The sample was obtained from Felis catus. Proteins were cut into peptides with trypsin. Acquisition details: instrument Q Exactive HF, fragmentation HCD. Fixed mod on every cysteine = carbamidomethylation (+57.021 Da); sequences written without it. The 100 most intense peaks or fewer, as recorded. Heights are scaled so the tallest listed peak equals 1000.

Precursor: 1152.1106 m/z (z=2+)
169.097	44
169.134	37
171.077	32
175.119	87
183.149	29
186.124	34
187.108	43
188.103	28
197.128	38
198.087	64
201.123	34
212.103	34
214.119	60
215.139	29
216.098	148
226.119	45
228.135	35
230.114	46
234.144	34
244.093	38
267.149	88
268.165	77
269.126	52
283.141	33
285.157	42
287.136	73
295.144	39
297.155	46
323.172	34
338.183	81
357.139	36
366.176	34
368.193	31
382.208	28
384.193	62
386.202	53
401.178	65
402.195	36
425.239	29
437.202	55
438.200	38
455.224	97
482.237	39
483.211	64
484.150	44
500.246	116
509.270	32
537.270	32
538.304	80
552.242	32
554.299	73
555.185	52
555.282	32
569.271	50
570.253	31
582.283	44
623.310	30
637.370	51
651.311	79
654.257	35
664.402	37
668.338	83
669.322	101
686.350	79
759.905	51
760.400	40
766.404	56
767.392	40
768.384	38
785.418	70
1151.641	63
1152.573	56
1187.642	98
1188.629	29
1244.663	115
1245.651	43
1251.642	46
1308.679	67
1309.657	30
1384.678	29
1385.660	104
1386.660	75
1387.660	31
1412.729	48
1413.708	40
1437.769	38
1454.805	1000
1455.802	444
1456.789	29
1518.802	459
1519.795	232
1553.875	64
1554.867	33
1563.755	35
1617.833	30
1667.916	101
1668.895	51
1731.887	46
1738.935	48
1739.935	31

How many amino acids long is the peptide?
It has 21 residues.

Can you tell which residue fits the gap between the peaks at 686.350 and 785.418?
Spacing 99.068 -> valine (V), residue mass 99.068.

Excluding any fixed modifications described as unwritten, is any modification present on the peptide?
Yes, the peptide bears oxidation on M15.

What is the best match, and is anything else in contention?
VSVNTANVPLGPQLM(ox)EVTVYR
Probability correct: 0.99

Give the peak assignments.
169.097 [b2-H2O]; 175.119 [y1]; 187.108 [b2]; 268.165 [b3-H2O]; 269.126 [int NTA-H2O]; 283.141 [int GPQ]; 285.157 [int ANV]; 287.136 [int NTA]; 338.183 [y2]; 382.208 [b4-H2O]; 386.202 [int VNTA]; 401.178 [int NTAN]; 538.304 [y4]; 554.299 [b6-H2O]; 555.282 [b6-NH3]; 637.370 [y5]; 668.338 [b7-H2O]; 669.322 [b7-NH3]; 686.350 [b7]; 759.905 [y13++]; 760.400 [y13++ iso1]; 766.404 [y6]; 768.384 [b8-NH3]; 785.418 [b8]; 1187.642 [y10-CH4SO]; 1244.663 [y11-CH4SO]; 1251.642 [y10]; 1454.805 [y13-CH4SO]; 1455.802 [y13-CH4SO iso1]; 1518.802 [y13]; 1519.795 [y13 iso1]; 1553.875 [y14-CH4SO]; 1554.867 [y14-CH4SO iso1]; 1667.916 [y15-CH4SO]